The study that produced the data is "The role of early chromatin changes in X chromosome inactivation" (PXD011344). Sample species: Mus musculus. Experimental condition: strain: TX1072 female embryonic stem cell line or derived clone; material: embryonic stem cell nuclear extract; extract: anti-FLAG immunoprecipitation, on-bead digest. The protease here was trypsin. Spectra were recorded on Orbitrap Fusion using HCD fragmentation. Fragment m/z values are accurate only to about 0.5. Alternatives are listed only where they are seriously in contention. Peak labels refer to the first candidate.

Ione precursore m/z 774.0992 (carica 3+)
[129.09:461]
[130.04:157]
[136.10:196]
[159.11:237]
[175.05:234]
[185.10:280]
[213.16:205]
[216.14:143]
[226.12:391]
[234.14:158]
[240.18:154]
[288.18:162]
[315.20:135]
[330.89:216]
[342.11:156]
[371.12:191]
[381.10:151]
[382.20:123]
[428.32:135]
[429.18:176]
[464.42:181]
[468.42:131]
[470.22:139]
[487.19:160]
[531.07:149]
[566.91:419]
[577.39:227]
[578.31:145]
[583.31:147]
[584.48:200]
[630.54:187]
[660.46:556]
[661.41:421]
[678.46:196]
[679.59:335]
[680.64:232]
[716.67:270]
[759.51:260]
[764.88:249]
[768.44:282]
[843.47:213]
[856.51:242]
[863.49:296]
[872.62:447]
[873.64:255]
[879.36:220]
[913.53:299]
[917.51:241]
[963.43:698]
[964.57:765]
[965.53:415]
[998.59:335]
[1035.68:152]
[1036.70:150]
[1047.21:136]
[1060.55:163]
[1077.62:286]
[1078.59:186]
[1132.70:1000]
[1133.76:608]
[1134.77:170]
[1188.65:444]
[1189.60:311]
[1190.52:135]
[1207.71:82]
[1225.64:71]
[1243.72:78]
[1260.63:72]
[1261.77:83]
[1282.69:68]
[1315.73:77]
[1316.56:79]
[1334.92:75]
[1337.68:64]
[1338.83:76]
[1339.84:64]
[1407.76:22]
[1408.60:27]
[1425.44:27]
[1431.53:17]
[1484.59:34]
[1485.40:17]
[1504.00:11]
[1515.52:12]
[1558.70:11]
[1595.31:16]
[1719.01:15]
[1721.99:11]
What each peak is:
175.05,y1
660.46,y5
330.89,y5^2
759.51,y6
872.62,y7
1035.68,y8
1132.70,y9
566.91,y9^2
1260.63,y10
679.59,y11^2
963.43,b8
1060.55,b9
531.07,b9^2
1188.65,b10
1243.72,y10-17
768.44,parent-18^3
136.10,immonium Y
873.64,y7+i
1133.76,y9+i
1189.60,b10+i
Candidate: LYRELNSSPQPYLVPFLKR
Confidence: high
Modified residues: none
Matched intensity: 38%
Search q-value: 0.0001
Residues whose order the peaks leave open: L1-S8, P15-K18